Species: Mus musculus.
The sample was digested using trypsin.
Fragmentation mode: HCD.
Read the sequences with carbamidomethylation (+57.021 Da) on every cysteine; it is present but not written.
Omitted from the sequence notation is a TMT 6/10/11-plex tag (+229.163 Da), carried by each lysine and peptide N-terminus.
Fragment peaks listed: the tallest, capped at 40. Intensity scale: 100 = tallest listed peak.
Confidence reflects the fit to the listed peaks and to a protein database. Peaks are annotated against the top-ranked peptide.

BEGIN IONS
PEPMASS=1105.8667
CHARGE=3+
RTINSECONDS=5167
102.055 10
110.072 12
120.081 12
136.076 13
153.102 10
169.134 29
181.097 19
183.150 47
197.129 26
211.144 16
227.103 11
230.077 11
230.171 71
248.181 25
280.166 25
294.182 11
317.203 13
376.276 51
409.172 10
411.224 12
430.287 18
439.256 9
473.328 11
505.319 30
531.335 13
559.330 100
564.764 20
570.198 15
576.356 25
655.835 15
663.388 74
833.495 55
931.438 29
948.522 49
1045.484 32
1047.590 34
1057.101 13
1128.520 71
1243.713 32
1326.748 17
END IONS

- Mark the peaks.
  [(102.055, "imm(E)"), (169.134, "int PV-CO"), (183.150, "int PI-CO"), (197.129, "int PV"), (211.144, "int PI"), (227.103, "int EP"), (230.077, "int DN"), (230.171, "intact tag"), (280.166, "y3-NH3++"), (317.203, "b1"), (376.276, "y1"), (411.224, "int PVVD"), (430.287, "b2"), (439.256, "int PIID"), (505.319, "y2"), (531.335, "a3"), (559.330, "b3"), (576.356, "y3"), (663.388, "y4"), (833.495, "y6"), (931.438, "b6"), (948.522, "y7"), (1045.484, "b7"), (1047.590, "y8"), (1128.520, "b8-H3PO4"), (1243.713, "y10"), (1326.748, "y11-H3PO4")]

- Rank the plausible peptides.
  SLEPCDNT[Phospho]PIIDNIT[Phospho]PVVDGISAEK
Reliability: near certain
Next best: n/a

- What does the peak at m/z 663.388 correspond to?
  m/z 663.388 is identified as y4, representing the last 4 residues (SAEK), charge 1+.

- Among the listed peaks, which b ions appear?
  b1, b2, b3, b6 and b7.

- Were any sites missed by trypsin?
  Missed cleavages: none.

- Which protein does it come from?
  Kinesin heavy chain isoform 5C (Kif5c, P28738), residues 389 to 413; number of other genes with the same peptide: 2.